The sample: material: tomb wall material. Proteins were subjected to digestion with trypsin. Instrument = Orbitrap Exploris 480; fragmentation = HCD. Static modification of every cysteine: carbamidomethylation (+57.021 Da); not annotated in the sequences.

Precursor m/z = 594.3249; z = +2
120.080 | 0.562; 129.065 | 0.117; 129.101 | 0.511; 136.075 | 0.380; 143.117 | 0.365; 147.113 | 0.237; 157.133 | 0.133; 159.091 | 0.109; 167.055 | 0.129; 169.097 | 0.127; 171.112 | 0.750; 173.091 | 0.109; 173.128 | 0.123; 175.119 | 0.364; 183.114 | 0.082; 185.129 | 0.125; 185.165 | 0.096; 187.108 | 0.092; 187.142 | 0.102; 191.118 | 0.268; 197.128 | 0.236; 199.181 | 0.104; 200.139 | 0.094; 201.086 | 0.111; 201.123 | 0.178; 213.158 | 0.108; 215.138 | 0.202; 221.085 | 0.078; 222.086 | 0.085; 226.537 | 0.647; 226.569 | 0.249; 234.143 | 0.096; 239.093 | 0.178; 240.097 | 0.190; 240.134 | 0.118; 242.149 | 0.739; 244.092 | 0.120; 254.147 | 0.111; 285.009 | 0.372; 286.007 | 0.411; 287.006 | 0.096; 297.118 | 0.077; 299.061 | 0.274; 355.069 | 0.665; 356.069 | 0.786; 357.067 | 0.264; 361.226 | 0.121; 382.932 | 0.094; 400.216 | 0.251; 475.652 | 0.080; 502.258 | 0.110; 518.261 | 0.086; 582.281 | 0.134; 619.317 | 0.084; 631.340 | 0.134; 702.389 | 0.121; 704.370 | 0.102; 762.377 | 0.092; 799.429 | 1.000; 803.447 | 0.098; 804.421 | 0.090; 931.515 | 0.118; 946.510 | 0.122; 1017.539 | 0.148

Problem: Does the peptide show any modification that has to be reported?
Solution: No, none.

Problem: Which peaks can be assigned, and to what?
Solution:
- y1 +K, 147.113
- y5, 518.261
- y6 +L, 631.340
- y7 +A, 702.389
- y8 +P, 799.429
- y8++, 400.216
- y9 +F, 946.510
- y10 +A, 1017.539
- b2 +VA, 171.112
- b3 +A, 242.149
- y1-H2O, 129.101
- y2-H2O, 200.139
- y2-NH3, 201.123
- a2, 143.117
- int GDA, 244.092
- F immonium, 120.080

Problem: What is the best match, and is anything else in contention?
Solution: VAAFPALQGDAK (0.99)